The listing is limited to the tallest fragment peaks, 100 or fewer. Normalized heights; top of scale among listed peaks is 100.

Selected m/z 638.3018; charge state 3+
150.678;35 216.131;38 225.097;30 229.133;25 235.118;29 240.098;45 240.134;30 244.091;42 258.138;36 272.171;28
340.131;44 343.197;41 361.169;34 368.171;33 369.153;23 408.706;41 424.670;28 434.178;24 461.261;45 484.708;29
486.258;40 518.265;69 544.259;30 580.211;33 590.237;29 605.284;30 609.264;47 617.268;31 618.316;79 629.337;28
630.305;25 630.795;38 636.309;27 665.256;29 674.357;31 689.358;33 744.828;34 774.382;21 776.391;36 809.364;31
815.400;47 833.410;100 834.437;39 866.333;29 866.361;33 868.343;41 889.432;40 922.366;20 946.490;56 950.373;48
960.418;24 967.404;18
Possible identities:
- SDHHFNQTIGSASPSTAR: 90%
Chemical formula: C79H121N27O29 | Precursor error: +0.6 ppm | Explained intensity: 32% | Backbone bonds with an ion: 7 of 17 | Protein match: Desmoglein-1 (DSG1, Q02413) | Organism: Homo sapiens | Termini: one end was not made by the enzyme
Matched peaks: 229.133 [y2-17] | 340.131 [b3] | 343.197 [internal-QTI] | 424.670 [b7-18^2] | 618.316 [y6] | 636.309 [y13-18^2] | 689.358 [y7] | 776.391 [y8] | 815.400 [y9-18] | 833.410 [y9] | 866.361 [b7] | 946.490 [y10] | 950.373 [b8-17] | 967.404 [b8]

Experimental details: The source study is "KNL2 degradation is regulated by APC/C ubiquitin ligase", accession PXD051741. Species sampled: Arabidopsis thaliana. Sample details: extract: IgG bead affinity purification, in-gel tryptic digest. enzyme=trypsin. Recorded on maXis.